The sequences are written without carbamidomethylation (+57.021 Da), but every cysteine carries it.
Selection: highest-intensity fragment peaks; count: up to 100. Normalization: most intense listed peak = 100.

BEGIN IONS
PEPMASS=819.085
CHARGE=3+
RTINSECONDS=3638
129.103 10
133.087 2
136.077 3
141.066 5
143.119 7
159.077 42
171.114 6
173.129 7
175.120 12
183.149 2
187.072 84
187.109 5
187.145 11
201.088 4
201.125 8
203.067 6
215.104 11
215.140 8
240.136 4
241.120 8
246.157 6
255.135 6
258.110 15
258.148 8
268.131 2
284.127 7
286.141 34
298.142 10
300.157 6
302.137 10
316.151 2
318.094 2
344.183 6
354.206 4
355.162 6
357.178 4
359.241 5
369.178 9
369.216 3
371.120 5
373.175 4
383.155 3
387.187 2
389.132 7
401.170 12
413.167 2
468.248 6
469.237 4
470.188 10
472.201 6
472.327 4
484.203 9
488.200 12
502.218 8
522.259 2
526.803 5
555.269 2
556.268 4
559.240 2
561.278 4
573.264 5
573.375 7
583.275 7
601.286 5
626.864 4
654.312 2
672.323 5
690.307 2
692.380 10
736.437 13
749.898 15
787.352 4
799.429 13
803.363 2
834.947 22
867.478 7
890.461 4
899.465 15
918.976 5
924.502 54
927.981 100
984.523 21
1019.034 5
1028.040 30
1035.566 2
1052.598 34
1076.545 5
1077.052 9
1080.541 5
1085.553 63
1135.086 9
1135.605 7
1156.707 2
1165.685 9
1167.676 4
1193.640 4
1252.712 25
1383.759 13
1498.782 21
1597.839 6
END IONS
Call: DAVDSLGEAVDMSIKGMYTLLAR - 0.99
Molecular formula: C105H175N27O36S2; Calculated mass: 2454.2134 Da; Share of listed intensity explained: 84%; Bonds covered: 21 of 22; Protein: BLOC-1-related complex subunit 6 (BORCS6, Q96GS4); Location: 302-324; Protein's organism: Homo sapiens; Neutral mass: 2454.233 Da; Order taken from the database: D1-A2
Fragment matches: y1 (175.120), y2 (246.157), y3 (359.241), y4 (472.327), y5 (573.375), y6 (736.437), y7 (867.478), y8 (924.502), y9 (1052.598), y9²⁺ (526.803), y10 (1165.685), y11 (1252.712), y11²⁺ (626.864), y12 (1383.759), y12²⁺ (692.380), y13 (1498.782), y13²⁺ (749.898), y14 (1597.839), y14²⁺ (799.429), y15²⁺ (834.947), y16²⁺ (899.465), y17²⁺ (927.981), y18²⁺ (984.523), y19²⁺ (1028.040), y20²⁺ (1085.553), y21²⁺ (1135.086), b2 (187.072), b3 (286.141), b4 (401.170), b5 (488.200), b6 (601.286), b8 (787.352), y9-NH3 (1035.566), y16-H2O²⁺ (890.461), y17-H2O²⁺ (918.976), y19-H2O²⁺ (1019.034), y20-H2O²⁺ (1076.545), b3-H2O (268.131), b4-H2O (383.155), b5-H2O (470.188), b6-H2O (583.275), a2 (159.077), a3 (258.148), a4 (373.175), int AV-CO (143.119), int AV (171.114), int SL-CO (173.129), int VD-CO (187.109), int TL-CO (187.145), int EA (201.088), int SL (201.125), int DS (203.067), int VD (215.104), int TL (215.140), int GEA (258.110), int VDS-H2O (284.127), int DSL-H2O (298.142), int LGE (300.157), int VDS (302.137), int DSL (316.151), int GEAV (357.178), int SLGE (387.187), immonium Y (136.077), y20-H2O²⁺ 13C (1077.052)

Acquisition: Taxonomy: Homo sapiens. Proteolysis: trypsin. Peptide fragmentation: HCD.